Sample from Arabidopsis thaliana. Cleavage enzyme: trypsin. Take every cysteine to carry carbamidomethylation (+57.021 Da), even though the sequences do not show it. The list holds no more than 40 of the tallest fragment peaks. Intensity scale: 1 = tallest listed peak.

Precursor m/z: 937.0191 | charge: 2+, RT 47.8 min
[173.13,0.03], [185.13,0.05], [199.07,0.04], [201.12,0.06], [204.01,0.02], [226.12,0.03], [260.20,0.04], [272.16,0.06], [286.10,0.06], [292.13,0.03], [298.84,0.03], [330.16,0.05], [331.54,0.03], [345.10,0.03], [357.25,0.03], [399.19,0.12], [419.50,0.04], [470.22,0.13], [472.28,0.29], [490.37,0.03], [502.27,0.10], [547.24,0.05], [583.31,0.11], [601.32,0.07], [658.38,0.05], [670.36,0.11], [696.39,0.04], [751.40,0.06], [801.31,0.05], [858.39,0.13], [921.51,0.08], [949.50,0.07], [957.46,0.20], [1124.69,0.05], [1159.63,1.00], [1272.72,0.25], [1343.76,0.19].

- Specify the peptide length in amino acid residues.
  Its length is 17 residues.

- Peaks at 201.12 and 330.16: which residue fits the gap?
  The gap comes to 129.04. The residue that fits is glutamate (E), residue mass 129.04.

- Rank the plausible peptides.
  LSESLALPIYQSVPDLK (99%)

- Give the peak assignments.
  173.13 (a2), 185.13 (int. LA), 201.12 (b2), 260.20 (y2), 272.16 (int. SLA), 292.13 (int. YQ), 330.16 (b3), 399.19 (b4-H2O), 472.28 (y4), 502.27 (int. PIYQ), 583.31 (b6-H2O), 601.32 (b6), 658.38 (y6), 696.39 (b7-H2O), 949.50 (y8), 1159.63 (y10), 1272.72 (y11), 1343.76 (y12)